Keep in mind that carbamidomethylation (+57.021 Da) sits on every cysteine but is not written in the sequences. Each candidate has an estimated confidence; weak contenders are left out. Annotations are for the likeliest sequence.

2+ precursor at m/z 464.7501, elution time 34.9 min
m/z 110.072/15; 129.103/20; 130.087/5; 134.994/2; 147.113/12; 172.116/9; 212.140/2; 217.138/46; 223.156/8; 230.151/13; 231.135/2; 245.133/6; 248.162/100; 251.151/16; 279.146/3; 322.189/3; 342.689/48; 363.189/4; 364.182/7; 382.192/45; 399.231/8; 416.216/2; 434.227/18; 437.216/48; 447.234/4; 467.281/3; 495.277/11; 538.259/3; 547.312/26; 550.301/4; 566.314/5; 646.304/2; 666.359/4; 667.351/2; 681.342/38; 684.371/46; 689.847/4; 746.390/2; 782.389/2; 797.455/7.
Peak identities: 248.162 = y2, 342.689 = y6(2+), 437.216 = int. HIAD, 217.138 = a2, 684.371 = y6, 382.192 = b3, 681.342 = b6, 547.312 = y5, 129.103 = y1-H2O, 434.227 = y4, 251.151 = int. IH, 110.072 = imm. H, 230.151 = y2-H2O, 147.113 = y1, 495.277 = b4, 223.156 = int. IH-CO, 399.231 = y7(2+), 797.455 = y7, 364.182 = b3-H2O, 245.133 = b2, 566.314 = b5, 130.087 = y1-NH3, 666.359 = y6-H2O, 363.189 = y3, 467.281 = a4, 322.189 = int. HIA, 416.216 = y4-H2O, 782.389 = b7, 231.135 = y2-NH3
What it could be:
1. MIHIADTK | almost certain
Modifications: none
Elemental formula: C40H69N11O12S
Calculated monoisotopic mass: 927.4848 Da
Precursor error: +0.9 ppm
Intensity explained: 94%
Protein match: Eukaryotic translation initiation factor 3 subunit L (EIF3L, Q9Y262)
Position in protein: 527-534
Taxon: Homo sapiens

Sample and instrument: Derived from Homo sapiens. The experiment used HCD for fragmentation.